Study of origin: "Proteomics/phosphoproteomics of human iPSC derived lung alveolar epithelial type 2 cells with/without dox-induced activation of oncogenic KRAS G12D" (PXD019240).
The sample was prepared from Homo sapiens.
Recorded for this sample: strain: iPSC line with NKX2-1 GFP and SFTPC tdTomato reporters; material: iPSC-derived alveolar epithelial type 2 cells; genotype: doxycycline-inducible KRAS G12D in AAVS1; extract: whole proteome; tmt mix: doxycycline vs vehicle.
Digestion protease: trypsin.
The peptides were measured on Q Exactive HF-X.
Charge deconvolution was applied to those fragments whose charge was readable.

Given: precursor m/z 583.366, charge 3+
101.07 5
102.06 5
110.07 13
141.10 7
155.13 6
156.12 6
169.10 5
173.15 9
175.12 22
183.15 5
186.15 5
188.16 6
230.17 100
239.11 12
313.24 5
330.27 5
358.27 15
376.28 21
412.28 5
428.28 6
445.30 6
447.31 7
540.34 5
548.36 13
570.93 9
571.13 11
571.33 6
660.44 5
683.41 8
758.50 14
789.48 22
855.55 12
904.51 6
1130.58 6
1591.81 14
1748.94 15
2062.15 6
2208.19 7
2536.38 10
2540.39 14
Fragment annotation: 110.07 (imm. H); 230.17 (intact tag); 239.11 (b2); 358.27 (y1-H2O); 376.28 (y1); 428.28 (y6++); 447.31 (y2); 548.36 (y3); 683.41 (b4); 758.50 (y5); 855.55 (y6)
Peptide: THSK[+229.1629]PLPPLTAK[+229.1629] (prob. 99%)
Mods: a TMT 6/10/11-plex tag on K4 and a TMT 6/10/11-plex tag on K12 | Elemental formula: C75[13C]8H140N18[15N]2O20 | Calculated mass: 1747.0762 Da | Share of listed intensity explained: 48% | Bond coverage: 7 of 11 | Measured neutral mass: 1747.076 Da | Order not shown by the fragments: T1-H2, S3-K4, P5-L6, P8-L9